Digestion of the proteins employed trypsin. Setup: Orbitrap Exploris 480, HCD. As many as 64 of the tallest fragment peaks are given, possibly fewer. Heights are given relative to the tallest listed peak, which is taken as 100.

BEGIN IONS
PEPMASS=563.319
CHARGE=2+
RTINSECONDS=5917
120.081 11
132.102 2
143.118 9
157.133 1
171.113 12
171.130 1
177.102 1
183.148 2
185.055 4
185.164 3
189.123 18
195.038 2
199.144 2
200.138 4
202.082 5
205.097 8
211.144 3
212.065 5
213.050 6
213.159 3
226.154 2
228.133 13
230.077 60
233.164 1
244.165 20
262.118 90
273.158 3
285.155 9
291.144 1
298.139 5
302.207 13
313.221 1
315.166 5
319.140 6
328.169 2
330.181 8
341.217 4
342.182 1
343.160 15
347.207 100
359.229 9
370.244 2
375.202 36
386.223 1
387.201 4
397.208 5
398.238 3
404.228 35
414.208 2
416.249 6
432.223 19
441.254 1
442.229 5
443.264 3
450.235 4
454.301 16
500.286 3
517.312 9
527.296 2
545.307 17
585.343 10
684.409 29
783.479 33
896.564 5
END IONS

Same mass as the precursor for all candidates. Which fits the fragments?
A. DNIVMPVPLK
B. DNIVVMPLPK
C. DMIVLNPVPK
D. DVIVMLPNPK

B, DNIVVMPLPK.

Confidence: 0.99
Fragment ions:
ion	m/z
y2	244.165
y4	454.301
y5	585.343
y6	684.409
y7	783.479
y8	896.564
b2	230.077
b3	343.160
b4	442.229
y2-H2O	226.154
b2-H2O	212.065
b2-NH3	213.050
a2	202.082
a3	315.166
internal VMP	328.169
internal MPL	342.182
internal VMPL	441.254